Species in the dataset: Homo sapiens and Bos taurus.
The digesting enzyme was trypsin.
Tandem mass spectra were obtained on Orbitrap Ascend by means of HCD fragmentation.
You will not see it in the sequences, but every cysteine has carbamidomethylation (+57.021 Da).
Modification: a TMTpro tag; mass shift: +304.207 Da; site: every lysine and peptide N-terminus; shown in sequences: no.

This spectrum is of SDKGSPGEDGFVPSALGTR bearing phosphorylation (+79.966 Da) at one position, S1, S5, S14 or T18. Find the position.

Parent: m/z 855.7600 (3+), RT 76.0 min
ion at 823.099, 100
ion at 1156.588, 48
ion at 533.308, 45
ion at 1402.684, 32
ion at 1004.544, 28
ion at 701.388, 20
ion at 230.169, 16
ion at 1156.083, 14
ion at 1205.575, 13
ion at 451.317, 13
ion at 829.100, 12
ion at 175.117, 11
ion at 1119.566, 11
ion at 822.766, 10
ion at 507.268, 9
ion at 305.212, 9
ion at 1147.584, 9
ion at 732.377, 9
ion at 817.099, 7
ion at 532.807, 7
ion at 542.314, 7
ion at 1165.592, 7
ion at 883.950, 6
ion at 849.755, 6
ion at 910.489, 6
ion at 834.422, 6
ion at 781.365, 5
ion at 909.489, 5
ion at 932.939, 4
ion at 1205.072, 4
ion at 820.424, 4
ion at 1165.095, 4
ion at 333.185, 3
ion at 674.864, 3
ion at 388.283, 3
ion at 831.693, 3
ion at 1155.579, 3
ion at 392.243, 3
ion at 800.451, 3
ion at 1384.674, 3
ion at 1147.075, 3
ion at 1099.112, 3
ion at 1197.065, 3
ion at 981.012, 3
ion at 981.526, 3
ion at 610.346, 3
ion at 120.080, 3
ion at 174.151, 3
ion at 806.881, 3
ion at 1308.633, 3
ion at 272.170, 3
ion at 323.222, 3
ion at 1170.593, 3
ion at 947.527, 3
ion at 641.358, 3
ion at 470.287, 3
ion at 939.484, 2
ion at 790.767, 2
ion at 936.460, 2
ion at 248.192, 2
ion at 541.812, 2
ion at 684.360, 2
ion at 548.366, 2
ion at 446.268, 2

For b1 at 392.243, b3 2+ at 470.287 and b2 at 507.268, S5 gives a match and placement on S1 gives none. Modification at S5 explains y7 at 701.388, y10 at 1004.544 and y14 at 1402.684; modification at S14 does not. A modification at S5 accounts for y7 at 701.388, y10 at 1004.544 and y14 at 1402.684, whereas one at T18 does not. SDKGS[Phospho]PGEDGFVPSALGTR, modified at S5.

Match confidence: 99%
Annotation: 823.099 [precursor-H3PO4 3+]; 533.308 [b5-H3PO4 2+]; 1402.684 [y14]; 1004.544 [y10]; 701.388 [y7]; 175.117 [y1]; 1119.566 [y11]; 507.268 [b2]; 305.212 [tag ion]; 732.377 [b9-H3PO4 2+]; 883.950 [b12-H3PO4 2+]; 849.755 [precursor-H2O 3+]; 834.422 [b11-H3PO4 2+]; 781.365 [b9 2+]; 932.939 [b12 2+]; 333.185 [y3]; 674.864 [b8-H3PO4 2+]; 392.243 [b1]; 800.451 [y8]; 1384.674 [y14-H2O]; 981.012 [y17-H3PO4 2+]; 610.346 [b7-H3PO4 2+]; 120.080 [imm F]; 947.527 [y9]; 470.287 [b3 2+]; 684.360 [y7-NH3]; 446.268 [y4]